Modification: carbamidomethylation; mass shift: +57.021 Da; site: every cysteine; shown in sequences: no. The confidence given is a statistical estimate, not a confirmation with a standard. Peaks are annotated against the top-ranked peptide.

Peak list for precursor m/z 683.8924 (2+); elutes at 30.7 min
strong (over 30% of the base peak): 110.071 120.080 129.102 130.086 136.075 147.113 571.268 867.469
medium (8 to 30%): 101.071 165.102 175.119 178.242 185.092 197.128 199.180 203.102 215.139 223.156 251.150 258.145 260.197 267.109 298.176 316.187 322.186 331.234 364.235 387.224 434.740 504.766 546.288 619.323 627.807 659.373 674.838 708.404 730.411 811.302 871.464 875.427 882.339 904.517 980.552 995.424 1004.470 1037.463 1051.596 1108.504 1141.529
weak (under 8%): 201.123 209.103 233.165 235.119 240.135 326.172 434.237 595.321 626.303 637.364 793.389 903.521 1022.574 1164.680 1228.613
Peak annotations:
147.113 y(1)+
546.288 y(5)+
659.373 y(6)+
730.411 y(7)+
867.469 y(8)+
434.237 y(8)++
980.552 y(9)+
1051.596 y(10)+
1164.680 y(11)+
203.102 b(2)+
316.187 b(3)+
387.224 b(4)+
637.364 b(6)+
708.404 b(7)+
129.102 y(1)-H2O+
130.086 y(1)-NH3+
258.145 y(2)-NH3+
185.092 b(2)-H2O+
298.176 b(3)-H2O+
322.186 int(AIH)
101.071 imm Q
110.071 imm H
Suggested sequence: TTLAIHAIAEAQK
Certainty: 90%
Not ruled out: none
Modified residues: none
Elemental formula: C60H103N17O19
Theoretical neutral mass: 1365.7616 Da
Bond coverage: 8 of 12
Protein: Protein RecA (recA, A0A1P8JJU7)
Position in protein: 80-92

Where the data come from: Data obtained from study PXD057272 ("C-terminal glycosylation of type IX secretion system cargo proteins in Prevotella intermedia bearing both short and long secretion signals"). The origin of the sample is Prevotella intermedia ATCC 25611 = DSM 20706. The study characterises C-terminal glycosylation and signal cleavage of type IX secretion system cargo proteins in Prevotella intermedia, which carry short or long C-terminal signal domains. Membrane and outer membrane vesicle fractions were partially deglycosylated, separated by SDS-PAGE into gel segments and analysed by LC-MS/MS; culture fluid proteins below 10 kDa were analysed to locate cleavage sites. Proteolysis: trypsin. Instrument for these spectra: Orbitrap Fusion Lumos.